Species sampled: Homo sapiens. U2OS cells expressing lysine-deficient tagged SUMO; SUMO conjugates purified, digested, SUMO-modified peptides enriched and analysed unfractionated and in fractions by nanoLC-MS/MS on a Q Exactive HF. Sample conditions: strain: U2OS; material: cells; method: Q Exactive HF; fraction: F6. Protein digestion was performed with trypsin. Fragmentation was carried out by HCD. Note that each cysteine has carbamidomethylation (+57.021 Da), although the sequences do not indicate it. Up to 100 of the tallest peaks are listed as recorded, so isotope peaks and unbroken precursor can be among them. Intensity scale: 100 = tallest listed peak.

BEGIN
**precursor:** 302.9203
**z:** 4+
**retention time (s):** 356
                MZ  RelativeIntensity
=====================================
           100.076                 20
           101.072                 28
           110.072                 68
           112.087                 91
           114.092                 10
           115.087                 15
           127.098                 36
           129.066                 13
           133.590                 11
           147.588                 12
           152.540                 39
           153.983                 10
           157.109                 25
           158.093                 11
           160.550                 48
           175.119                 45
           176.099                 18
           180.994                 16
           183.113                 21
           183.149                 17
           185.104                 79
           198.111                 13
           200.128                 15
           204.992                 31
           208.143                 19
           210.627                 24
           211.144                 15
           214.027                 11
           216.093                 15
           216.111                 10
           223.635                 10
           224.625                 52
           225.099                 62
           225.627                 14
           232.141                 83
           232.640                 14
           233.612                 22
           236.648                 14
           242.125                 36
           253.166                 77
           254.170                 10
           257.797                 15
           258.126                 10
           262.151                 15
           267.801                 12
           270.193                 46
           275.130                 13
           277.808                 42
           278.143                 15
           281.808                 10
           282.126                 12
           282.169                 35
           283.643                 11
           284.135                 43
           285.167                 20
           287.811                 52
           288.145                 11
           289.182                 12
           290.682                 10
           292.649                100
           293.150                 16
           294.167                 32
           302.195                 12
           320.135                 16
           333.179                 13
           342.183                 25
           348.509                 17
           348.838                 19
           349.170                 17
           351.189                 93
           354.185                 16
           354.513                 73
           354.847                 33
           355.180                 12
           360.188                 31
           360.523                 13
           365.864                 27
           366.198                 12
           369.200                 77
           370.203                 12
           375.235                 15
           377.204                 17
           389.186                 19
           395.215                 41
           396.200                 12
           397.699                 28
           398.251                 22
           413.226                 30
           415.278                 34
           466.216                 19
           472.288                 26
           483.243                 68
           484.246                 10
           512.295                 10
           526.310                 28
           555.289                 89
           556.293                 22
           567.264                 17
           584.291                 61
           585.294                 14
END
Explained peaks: 175.12: y1 +R, 232.14: y2 +G, 369.20: y3 +H, 185.10: y3 2+, 483.24: y4 +N, 242.13: y4 2+, 584.29: y5 +T, 292.65: y5 2+, 342.18: y6 2+ +V, 365.86: y9 3+ +RQQ, 270.19: b2 +LR, 398.25: b3 +Q, 526.31: b4 +Q, 157.11: y1-H2O, 158.09: y1-NH3, 351.19: y3-H2O, 466.22: y4-NH3, 233.61: y4-NH3 2+, 567.26: y5-NH3, 283.64: y5-H2O 2+, 284.14: y5-NH3 2+, 333.18: y6-H2O 2+, 397.70: y7-NH3 2+, 253.17: b2-NH3, 413.23: int. RQQ, 512.30: int. RQQV, 101.07: immonium Q, 110.07: immonium H, 112.09: immonium R-NH3, 254.17: b2-NH3 M+1, 293.15: y5 2+ M+1, 366.20: y9 3+ M+1, 370.20: y3 M+1, 484.25: y4 M+1, 585.29: y5 M+1
Peptide: LRQQVTNHGR (confident, 99%)
PTMs: none
Elemental formula: C49H85N21O15
Mass error: -1.1 ppm
Share of listed intensity explained: 48%
Bond coverage: 9 of 9
Protein match: Zinc finger protein 263 (ZNF263, O14978)
Protein's organism: Homo sapiens
Measured neutral mass: 1207.652 Da
Residues the ladder does not order: none